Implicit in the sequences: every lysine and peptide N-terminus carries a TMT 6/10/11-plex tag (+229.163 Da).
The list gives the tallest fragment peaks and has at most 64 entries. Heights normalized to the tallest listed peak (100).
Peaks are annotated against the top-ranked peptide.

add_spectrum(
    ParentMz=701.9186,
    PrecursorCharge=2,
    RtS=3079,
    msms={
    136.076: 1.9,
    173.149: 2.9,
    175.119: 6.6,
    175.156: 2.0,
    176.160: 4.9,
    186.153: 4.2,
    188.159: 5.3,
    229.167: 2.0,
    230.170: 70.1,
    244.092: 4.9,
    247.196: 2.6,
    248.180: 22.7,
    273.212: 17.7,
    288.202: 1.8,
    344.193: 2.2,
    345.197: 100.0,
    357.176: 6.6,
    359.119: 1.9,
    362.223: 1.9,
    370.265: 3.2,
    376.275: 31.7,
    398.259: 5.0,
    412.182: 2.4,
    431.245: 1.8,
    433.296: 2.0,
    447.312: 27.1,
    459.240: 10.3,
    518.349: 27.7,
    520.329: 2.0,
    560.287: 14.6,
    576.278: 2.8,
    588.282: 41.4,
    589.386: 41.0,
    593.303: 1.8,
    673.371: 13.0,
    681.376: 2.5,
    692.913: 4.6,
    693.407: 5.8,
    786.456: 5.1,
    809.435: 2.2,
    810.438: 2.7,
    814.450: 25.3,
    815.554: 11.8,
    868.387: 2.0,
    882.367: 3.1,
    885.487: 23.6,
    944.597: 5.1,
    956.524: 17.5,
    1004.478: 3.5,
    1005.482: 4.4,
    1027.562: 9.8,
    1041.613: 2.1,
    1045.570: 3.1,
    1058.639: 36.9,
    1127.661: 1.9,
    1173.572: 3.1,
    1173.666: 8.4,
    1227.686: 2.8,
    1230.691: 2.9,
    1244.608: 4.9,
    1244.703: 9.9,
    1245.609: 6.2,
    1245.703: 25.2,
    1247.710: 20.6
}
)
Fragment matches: 376.28 is y1 +K; 447.31 is y2 +A; 518.35 is y3 +A; 589.39 is y4 +A; 815.55 is y6 +II; 944.60 is y7 +E; 1058.64 is y8 +N; 345.20 is b1 +D; 459.24 is b2 +N; 588.28 is b3 +E; 814.45 is b5 +II; 885.49 is b6 +A; 956.52 is b7 +A; 1027.56 is b8 +A; 1041.61 is y8-NH3; 431.25 is a2; 560.29 is a3; 786.46 is a5; 692.91 is p-H2O^2+; 693.41 is p-NH3^2+; 244.09 is NE internal; 357.18 is NEI internal; 230.17 is tag ion
Best match: DNEIIAAAK (very high, 99%)
Calculated mass: 1401.8233 Da
Error: -0.5 ppm
Matched intensity: 70%
Backbone bonds with an ion: 7 of 8
Taxon: Drosophila melanogaster
Neutral mass: 1401.823 Da
Order taken from the database: none

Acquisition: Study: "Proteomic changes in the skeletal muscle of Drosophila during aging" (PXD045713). Sample source (organism): Drosophila melanogaster. Protease: trypsin. MS/MS on Orbitrap Fusion, fragmentation by HCD.